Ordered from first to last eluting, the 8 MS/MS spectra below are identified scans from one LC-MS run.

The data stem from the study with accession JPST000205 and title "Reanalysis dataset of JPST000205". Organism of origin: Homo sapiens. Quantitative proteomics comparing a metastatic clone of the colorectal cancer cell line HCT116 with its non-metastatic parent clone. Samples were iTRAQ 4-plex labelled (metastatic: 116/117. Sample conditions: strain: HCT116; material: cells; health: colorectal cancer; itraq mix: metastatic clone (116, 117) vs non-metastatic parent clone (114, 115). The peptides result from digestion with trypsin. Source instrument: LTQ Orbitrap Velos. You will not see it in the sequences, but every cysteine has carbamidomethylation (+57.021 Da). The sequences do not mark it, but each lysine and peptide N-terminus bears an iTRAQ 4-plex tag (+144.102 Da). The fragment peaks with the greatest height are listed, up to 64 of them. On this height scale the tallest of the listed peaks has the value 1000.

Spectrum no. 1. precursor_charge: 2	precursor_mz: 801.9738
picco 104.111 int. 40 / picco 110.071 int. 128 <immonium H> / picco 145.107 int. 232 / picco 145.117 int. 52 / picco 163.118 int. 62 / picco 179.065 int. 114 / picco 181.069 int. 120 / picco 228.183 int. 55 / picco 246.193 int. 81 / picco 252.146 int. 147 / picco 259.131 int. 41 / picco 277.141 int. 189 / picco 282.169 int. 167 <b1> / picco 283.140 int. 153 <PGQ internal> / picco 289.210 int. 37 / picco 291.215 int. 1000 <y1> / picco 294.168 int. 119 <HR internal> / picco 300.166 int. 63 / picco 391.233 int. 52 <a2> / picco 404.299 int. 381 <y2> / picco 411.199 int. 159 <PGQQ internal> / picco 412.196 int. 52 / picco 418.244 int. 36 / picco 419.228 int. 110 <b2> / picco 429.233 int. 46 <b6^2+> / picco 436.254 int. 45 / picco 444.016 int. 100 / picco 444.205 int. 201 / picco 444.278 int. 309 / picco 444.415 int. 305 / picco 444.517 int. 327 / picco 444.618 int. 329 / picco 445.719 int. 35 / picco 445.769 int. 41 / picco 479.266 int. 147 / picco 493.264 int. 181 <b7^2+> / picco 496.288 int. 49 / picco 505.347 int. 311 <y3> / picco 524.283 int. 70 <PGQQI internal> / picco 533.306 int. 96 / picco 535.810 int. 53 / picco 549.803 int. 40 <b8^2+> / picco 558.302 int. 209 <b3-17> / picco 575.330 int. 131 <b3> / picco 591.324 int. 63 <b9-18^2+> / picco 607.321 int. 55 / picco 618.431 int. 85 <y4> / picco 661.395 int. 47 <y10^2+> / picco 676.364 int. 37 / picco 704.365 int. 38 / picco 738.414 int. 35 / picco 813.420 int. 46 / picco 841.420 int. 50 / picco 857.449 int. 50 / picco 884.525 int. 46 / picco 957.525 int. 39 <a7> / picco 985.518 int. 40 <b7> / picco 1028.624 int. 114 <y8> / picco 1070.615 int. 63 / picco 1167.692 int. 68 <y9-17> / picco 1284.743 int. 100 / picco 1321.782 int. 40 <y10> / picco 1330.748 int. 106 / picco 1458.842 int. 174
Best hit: HHRPGQQITLK (confident)
Precursor mass error: -1.7 ppm

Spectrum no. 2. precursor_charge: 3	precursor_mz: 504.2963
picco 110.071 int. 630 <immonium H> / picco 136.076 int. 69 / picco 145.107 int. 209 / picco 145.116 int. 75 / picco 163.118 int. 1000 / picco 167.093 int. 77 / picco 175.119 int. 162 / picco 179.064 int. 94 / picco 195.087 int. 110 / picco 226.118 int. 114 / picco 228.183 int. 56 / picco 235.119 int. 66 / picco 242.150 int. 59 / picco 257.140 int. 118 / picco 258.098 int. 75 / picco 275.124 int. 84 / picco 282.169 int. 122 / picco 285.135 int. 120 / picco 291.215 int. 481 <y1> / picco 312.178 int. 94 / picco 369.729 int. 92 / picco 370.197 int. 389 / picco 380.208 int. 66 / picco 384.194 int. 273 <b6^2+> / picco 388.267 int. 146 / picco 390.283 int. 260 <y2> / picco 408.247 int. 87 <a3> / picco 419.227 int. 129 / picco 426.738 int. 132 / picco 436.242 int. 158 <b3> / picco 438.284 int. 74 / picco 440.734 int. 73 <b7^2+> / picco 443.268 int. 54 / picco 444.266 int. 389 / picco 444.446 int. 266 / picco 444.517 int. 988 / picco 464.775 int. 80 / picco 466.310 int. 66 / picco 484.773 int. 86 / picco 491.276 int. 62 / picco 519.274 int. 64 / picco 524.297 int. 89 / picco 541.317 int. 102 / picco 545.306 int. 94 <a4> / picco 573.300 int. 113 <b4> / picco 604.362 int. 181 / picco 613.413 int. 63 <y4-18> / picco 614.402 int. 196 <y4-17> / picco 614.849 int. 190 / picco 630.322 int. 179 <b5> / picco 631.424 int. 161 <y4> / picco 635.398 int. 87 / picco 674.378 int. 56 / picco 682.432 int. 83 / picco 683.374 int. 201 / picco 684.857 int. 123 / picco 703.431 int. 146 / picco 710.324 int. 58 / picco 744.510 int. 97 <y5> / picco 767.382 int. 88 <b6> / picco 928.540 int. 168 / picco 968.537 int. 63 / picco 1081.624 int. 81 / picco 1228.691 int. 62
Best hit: GPHHGHIQIVK (fairly confident)
Precursor mass error: -6.7 ppm

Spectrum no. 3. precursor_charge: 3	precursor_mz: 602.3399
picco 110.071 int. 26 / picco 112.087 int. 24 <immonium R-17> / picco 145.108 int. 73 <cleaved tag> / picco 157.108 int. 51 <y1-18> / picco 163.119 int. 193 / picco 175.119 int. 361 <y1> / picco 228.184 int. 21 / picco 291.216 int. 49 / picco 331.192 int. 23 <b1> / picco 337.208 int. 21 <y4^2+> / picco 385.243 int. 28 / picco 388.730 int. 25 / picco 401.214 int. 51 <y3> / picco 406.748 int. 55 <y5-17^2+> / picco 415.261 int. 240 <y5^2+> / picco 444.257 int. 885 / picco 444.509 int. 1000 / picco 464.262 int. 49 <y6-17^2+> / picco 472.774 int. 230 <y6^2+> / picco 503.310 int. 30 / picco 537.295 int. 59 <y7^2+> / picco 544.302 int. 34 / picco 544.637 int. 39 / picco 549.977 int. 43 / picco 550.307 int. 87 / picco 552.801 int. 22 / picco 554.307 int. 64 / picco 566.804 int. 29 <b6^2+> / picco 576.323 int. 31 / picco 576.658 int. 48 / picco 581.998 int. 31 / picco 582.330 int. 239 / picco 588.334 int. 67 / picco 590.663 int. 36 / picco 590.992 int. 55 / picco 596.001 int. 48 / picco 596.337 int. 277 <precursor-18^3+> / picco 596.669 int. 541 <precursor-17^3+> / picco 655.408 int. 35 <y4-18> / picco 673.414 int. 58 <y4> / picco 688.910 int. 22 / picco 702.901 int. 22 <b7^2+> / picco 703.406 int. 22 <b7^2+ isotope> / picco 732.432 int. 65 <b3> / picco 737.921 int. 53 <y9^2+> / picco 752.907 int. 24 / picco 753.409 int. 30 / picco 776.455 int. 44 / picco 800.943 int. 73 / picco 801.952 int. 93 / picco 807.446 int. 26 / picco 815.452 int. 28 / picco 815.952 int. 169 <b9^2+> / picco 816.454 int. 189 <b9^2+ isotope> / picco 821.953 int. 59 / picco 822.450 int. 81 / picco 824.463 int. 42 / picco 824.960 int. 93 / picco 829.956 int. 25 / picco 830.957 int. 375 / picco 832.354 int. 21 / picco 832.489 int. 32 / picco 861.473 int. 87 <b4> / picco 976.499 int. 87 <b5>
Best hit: WKEEDRKPER (confident)
Precursor mass error: +1.2 ppm

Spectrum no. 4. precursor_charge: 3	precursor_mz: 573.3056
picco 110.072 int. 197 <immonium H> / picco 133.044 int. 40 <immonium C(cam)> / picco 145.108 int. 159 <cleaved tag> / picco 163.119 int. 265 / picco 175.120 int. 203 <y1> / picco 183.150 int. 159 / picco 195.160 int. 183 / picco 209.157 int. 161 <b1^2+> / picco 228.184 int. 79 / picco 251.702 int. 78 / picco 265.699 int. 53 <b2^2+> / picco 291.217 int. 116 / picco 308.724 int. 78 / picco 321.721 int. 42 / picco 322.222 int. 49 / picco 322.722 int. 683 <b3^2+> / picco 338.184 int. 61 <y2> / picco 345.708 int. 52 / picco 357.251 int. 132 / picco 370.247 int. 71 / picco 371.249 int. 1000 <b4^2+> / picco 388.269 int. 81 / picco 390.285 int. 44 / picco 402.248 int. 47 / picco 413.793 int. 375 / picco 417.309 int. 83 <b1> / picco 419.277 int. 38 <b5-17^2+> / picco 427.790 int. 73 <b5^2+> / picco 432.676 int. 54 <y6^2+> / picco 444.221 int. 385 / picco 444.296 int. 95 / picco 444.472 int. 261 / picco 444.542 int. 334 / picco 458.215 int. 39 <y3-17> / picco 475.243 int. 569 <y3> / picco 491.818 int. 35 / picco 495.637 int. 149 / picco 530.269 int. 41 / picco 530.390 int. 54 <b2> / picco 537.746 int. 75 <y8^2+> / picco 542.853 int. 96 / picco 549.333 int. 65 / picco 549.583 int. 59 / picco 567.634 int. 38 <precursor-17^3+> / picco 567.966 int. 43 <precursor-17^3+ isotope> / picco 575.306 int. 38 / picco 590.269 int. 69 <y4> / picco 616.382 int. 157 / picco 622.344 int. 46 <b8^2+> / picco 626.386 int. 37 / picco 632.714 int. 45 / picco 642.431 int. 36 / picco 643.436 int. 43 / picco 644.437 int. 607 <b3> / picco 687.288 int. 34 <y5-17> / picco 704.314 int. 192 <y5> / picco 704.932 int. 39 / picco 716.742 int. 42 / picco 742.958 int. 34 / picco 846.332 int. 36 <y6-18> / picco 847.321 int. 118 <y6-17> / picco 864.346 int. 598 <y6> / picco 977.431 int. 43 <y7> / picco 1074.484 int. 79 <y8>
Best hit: KINPICNDHYR (confident)
Precursor mass error: -1.4 ppm

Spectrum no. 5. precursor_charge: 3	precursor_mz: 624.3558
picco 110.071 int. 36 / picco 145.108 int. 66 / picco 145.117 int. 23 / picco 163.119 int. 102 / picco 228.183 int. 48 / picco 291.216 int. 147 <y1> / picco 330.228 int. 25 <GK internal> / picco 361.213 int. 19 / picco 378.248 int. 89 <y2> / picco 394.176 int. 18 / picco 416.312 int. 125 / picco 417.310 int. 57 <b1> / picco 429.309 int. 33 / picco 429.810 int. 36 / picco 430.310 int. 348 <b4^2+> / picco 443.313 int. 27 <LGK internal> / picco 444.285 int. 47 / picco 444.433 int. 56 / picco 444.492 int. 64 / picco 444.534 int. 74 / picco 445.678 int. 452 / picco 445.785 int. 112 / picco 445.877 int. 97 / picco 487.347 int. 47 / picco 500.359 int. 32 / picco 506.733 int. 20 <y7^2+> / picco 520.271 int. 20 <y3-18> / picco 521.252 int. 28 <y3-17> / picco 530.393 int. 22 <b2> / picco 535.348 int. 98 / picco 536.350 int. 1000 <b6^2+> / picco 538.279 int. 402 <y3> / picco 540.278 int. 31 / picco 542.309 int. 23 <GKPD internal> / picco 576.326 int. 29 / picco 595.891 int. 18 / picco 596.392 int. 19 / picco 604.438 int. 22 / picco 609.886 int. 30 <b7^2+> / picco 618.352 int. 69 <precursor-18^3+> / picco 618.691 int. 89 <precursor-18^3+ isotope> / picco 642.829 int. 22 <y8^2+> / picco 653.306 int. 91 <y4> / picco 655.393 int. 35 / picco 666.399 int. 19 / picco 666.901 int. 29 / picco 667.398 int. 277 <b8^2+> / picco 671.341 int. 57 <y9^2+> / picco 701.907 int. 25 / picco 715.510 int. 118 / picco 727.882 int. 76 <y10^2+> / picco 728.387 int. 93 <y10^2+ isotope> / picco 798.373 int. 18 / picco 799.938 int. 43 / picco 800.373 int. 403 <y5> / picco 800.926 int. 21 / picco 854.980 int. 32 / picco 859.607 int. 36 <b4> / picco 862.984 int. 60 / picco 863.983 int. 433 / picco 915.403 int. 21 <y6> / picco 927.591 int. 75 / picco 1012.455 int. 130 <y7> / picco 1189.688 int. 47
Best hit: KLGKPDFDCSK (confident)
Precursor mass error: -0.7 ppm

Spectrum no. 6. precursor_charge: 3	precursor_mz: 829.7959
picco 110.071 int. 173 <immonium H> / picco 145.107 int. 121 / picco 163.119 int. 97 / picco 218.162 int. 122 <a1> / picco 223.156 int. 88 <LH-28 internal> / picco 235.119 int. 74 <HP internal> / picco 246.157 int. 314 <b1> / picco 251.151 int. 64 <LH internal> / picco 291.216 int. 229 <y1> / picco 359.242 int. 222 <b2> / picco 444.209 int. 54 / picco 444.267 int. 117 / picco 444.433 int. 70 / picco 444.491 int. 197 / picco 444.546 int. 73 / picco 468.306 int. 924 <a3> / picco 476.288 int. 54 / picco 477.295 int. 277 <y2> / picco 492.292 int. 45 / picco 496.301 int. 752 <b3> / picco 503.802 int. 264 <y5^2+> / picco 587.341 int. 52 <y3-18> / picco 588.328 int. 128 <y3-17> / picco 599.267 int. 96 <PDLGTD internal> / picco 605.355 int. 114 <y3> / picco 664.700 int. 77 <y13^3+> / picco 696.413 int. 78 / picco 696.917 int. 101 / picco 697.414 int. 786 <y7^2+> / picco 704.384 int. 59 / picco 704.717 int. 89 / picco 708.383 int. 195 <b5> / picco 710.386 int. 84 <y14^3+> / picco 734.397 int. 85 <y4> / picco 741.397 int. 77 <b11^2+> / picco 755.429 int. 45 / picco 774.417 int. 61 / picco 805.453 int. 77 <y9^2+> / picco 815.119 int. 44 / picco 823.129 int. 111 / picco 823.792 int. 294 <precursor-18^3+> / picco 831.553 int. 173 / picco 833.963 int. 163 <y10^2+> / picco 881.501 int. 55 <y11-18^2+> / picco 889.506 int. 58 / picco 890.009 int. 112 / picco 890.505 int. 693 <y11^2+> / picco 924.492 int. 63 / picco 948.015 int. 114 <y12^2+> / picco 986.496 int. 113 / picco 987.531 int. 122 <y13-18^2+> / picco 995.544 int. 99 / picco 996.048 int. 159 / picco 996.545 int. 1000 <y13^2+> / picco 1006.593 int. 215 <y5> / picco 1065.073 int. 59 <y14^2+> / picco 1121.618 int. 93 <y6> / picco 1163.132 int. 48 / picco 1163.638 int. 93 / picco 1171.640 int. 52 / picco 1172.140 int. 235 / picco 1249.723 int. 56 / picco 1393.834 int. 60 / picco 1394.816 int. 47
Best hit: TLHPDLGTDKDKEQWK (confident)
Precursor mass error: +1.7 ppm

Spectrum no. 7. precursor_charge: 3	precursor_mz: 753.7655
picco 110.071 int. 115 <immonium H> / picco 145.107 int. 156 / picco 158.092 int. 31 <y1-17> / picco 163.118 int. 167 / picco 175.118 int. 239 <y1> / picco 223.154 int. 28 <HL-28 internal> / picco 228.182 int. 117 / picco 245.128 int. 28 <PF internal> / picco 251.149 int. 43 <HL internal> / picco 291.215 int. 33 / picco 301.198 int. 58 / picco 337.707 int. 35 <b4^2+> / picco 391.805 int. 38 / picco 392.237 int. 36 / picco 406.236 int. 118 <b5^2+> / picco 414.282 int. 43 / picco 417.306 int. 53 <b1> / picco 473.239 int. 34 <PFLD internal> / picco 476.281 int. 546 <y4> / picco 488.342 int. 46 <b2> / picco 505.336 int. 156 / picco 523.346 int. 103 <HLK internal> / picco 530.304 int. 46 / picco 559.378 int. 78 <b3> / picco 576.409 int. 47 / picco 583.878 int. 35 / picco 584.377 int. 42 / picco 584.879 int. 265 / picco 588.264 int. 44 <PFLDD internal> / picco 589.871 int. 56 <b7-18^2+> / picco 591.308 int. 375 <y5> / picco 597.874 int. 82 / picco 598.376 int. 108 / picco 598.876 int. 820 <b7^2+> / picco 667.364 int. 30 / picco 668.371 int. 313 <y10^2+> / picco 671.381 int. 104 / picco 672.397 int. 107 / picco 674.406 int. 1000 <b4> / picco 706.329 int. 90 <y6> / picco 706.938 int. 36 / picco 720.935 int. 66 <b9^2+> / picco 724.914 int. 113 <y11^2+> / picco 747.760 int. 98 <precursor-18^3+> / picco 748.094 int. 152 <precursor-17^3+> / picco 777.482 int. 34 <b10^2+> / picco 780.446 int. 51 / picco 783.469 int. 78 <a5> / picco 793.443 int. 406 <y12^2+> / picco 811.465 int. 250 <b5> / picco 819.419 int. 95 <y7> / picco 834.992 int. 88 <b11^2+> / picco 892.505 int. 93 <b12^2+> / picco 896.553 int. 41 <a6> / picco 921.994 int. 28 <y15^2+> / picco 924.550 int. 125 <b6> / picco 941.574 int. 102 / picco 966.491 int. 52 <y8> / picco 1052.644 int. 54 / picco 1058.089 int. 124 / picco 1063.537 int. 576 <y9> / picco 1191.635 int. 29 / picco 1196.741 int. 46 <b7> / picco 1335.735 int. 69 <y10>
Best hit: KAADHLKPFLDDSTLR (confident)
Precursor mass error: -0.1 ppm

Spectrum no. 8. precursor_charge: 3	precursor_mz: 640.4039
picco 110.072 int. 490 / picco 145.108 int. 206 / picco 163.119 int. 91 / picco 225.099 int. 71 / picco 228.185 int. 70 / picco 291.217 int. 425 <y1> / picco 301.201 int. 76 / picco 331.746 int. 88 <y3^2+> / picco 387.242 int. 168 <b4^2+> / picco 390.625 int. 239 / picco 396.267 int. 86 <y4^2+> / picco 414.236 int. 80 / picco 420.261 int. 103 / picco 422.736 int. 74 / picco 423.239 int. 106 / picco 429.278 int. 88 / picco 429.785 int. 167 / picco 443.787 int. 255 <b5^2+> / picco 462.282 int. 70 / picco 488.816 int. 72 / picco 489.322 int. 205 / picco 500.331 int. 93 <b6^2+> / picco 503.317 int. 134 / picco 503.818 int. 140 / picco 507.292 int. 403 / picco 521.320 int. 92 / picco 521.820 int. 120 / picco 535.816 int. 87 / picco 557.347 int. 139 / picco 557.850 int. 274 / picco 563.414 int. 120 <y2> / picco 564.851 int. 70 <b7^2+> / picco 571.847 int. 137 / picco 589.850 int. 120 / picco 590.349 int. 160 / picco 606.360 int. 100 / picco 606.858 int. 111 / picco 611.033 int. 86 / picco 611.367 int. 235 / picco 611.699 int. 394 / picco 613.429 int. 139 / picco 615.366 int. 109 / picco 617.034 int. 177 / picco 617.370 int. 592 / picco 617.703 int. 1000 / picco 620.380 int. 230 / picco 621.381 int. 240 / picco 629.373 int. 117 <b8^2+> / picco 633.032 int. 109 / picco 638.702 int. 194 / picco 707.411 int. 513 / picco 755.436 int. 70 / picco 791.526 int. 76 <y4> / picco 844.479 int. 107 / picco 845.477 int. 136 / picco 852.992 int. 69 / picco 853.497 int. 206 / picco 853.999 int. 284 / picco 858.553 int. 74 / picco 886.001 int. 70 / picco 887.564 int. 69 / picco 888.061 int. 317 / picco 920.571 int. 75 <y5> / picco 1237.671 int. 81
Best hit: VKQELLEEVKK (fairly confident)
Precursor mass error: -2.7 ppm